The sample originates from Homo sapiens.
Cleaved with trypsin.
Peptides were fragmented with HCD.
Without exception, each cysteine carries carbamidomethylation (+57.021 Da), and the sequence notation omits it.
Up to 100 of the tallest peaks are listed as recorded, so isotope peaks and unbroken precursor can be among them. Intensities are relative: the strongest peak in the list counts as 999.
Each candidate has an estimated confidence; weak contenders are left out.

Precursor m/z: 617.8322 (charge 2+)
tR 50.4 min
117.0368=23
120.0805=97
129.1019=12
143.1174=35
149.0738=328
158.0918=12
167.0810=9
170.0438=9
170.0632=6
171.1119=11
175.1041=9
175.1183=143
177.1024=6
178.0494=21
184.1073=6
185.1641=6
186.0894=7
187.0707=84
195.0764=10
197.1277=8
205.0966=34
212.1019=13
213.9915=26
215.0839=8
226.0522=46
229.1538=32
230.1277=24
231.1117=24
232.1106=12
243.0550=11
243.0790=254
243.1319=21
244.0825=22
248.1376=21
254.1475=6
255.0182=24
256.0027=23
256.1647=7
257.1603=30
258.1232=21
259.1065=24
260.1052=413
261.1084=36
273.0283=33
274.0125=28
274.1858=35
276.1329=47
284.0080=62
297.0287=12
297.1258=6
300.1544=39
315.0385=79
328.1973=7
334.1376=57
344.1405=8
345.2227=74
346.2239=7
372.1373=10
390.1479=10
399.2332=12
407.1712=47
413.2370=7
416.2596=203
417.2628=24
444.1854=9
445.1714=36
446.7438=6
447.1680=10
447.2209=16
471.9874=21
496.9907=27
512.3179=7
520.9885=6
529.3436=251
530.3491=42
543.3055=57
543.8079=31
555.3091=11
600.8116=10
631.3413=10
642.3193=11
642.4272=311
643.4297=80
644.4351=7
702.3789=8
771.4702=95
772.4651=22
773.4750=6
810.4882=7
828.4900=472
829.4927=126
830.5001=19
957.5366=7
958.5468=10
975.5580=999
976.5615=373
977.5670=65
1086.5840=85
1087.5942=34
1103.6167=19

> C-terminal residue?
R, arginine.

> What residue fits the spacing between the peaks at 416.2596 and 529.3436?
The gap is 113.0840, which matches leucine or isoleucine (L/I), residue mass 113.0841.

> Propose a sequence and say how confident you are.
#1 MQFGELLAAVR (confidence 0.99)

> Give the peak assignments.
120.08 is immonium F | 143.12 is internal AV-CO | 158.09 is y1-NH3 | 171.11 is internal AV | 175.12 is y1 | 177.10 is internal FG-CO | 187.07 is internal GE | 205.10 is internal FG | 232.11 is a2 | 243.08 is b2-NH3 | 243.13 is internal EL | 244.08 is b2-NH3 13C | 248.14 is internal QF-CO | 256.16 is internal LAA | 257.16 is y2-NH3 | 260.11 is b2 | 261.11 is b2 13C | 274.19 is y2 | 276.13 is internal QF | 300.15 is internal GEL | 328.20 is y3-NH3 | 334.14 is internal FGE | 345.22 is y3 | 346.22 is y3 13C | 390.15 is b3-NH3 | 399.23 is y4-NH3 | 407.17 is b3 | 413.24 is internal GELL | 416.26 is y4 | 417.26 is y4 13C | 447.17 is b4-NH3 | 447.22 is internal FGEL | 512.32 is y5-NH3 | 529.34 is y5 | 530.35 is y5 13C | 543.31 is y10-H2O^2 | 543.81 is y10-H2O^2 13C | 642.43 is y6 | 643.43 is y6 13C | 644.44 is y6 13C2 | 771.47 is y7 | 828.49 is y8 | 829.49 is y8 13C | 830.50 is y8 13C2 | 975.56 is y9 | 976.56 is y9 13C | 977.57 is y9 13C2 | 1086.58 is y10-NH3 | 1087.59 is y10-NH3 13C | 1103.62 is y10

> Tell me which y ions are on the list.
y1, y2, y3, y4, y5, y6, y7, y8, y9 and y10.

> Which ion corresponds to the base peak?
The peak at m/z 975.5580 comes from y9, that is, the last 9 residues (FGELLAAVR), charge 1+.

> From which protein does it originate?
Tripartite motif-containing protein 16-like protein (TRIM16L, Q309B1), residues 1 to 11 (not unique: other genes encoding it, 1).